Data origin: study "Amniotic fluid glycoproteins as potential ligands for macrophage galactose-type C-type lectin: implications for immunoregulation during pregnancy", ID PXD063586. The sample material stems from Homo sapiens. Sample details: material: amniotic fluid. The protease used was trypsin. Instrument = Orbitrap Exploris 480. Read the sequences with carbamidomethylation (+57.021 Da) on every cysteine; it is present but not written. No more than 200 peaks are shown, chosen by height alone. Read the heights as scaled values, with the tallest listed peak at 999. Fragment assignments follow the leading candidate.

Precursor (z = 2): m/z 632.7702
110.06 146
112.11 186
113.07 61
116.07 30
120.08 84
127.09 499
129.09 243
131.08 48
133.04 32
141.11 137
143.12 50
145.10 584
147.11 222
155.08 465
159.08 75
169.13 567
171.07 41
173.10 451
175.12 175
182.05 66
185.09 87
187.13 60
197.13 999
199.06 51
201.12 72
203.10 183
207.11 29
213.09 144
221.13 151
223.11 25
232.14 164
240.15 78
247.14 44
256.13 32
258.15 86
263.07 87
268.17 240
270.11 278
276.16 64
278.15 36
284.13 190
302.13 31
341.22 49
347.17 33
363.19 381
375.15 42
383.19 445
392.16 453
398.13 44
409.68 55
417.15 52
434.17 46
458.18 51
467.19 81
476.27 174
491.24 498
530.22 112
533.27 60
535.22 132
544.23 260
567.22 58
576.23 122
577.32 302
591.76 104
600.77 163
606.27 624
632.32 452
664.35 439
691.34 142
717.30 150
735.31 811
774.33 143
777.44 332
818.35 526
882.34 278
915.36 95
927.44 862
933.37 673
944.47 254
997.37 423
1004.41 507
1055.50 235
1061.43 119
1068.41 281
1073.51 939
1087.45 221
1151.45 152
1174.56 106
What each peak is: none
Proposed peptide: not identified